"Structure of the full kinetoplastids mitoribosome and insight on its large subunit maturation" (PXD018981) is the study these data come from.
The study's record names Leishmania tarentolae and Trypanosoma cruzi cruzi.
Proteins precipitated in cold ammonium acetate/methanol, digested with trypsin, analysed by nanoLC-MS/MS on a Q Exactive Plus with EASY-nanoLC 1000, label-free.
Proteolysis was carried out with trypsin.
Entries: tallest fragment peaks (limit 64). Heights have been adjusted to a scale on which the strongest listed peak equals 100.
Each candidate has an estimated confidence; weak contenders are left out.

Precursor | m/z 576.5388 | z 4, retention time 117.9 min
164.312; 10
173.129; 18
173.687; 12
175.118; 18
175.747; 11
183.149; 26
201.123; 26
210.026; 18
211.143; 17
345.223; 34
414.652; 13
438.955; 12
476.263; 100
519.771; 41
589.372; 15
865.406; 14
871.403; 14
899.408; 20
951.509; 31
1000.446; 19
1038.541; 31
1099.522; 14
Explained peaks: y1 +R = 175.118, y3 +GL = 345.223, y4 +M = 476.263, b7 = 871.403, b8 +E = 1000.446, b9 +V = 1099.522
Top candidate: ERDDLELEVKDSANNVMGLR
Probability correct: 90%
Also possible: none found
Mods: none | Calculated mass: 2302.1223 Da | Bond coverage: 6 of 19 | Measured neutral mass: 2302.126 Da | Residues the ladder does not order: E1-L7, K10-V16, G18-L19